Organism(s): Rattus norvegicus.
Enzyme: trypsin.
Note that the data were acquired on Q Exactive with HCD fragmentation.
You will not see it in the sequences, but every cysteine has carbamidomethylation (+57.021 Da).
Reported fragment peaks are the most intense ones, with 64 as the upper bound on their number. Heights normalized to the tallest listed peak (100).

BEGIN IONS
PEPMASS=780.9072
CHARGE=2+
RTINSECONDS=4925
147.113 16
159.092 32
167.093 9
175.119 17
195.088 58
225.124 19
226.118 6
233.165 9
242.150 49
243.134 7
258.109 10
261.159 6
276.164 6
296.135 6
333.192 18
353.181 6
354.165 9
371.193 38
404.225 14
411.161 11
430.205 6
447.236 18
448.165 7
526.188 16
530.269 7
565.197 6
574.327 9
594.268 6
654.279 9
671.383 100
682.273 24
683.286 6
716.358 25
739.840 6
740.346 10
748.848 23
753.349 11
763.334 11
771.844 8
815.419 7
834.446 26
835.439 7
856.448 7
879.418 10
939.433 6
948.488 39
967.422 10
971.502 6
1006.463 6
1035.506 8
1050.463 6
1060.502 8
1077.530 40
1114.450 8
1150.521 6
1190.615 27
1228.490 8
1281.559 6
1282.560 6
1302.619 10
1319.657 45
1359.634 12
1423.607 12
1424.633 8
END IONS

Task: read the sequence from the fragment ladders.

Precursor m/z = 780.9072, charge = 2+, neutral mass = 1559.800 Da.

The y-ion series, read from the C-terminus, with a start of 19.018 (water plus a proton):
y1 175.119: +156.101 = R
y2 276.164: +101.045 = T
y3 404.225: +128.061 = Q
y5 574.327: +170.102 = tentatively A + V, or G + L/I, order unknown
y6 671.383: +97.056 = P
y7 834.446: +163.063 = Y
y8 948.488: +114.042 = N
y9 1077.530: +129.042 = E
y10 1190.615: +113.085 = L/I
y11 1319.657: +129.042 = E
Subtracting the last y ion from MH+: 241.15 = tentatively L/I + Q, order unknown

b-ion series, N-terminus onward, starting at 1.007 (a proton):
b2 242.150: +241.143 = tentatively L/I + Q, order unknown
b3 371.193: +129.043 = E

Together the steps give (241.143 Da)ELENYP(170.102 Da)QTR, with each open stretch written as its mass. Read L as L or I.

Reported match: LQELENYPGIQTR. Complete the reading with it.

241.143: LQ, 241.143 by calculation
170.102: GI, 170.106 by calculation
The whole peptide comes to 1559.794 Da, against 1559.800 measured.

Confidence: 0.99
Identified fragments:
mz,ion
175.119,y1
225.124,b2-NH3
242.150,b2
243.134,internal EL
258.109,internal QE
276.164,y2
353.181,b3-H2O
354.165,b3-NH3
371.193,b3
404.225,y3
530.269,y9-H2O^2
574.327,y5
671.383,y6
834.446,y7
948.488,y8
1060.502,y9-NH3
1077.530,y9
1190.615,y10
1319.657,y11
Looks chimeric with: HGTDDGVVWM(ox)NWK [z=2] - y1 147.113, b2 195.088, b3 296.135, y2 333.192, b4 411.161, y3 447.236, b5 526.188, y4 594.268, y6 879.418, b9 967.422, y8 1035.506